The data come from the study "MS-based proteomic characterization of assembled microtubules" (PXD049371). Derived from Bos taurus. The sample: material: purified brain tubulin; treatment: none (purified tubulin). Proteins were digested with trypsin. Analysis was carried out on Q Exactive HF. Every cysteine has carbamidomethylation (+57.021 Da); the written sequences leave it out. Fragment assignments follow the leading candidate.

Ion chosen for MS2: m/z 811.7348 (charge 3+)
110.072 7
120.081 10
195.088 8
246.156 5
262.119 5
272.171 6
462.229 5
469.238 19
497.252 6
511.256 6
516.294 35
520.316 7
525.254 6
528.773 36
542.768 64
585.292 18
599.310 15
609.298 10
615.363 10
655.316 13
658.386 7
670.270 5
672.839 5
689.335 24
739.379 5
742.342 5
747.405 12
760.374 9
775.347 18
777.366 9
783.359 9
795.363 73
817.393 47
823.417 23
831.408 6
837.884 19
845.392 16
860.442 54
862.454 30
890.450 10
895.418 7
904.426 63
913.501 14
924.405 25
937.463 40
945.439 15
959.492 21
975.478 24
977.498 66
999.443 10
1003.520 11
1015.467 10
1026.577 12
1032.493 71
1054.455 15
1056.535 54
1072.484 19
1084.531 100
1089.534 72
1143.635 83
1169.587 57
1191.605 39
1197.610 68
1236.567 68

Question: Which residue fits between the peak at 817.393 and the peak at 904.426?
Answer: The residue mass of serine (S) is 87.032, which matches the gap of 87.033.

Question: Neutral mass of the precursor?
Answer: A neutral mass of 2432.183 Da follows from (m/z − 1.00728) × 3.

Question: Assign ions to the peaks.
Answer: 689.335: y_6; 760.374: y_7 +A; 817.393: y_8 +G; 904.426: y_9 +S; 1032.493: y_10 +Q; 1236.567: y_12 +FG; 195.088: b_2 +GH; 823.417: b_7; 937.463: b_8 +N; 469.238: b_8(2+); 1084.531: b_9 +F; 542.768: b_9(2+); 1197.610: b_10 +I; 599.310: b_10(2+); 672.839: b_11(2+) +F; 1072.484: y_11-NH3; 1056.535: a_9; 262.119: NF internal; 110.072: imm(H); 120.081: imm(F)

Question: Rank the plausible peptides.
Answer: GHLFRPDNFIFGQSGAGNNWAK [confident]

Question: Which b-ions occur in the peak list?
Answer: b2, b7, b8, b9, b10 and b11.

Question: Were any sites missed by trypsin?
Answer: No missed sites.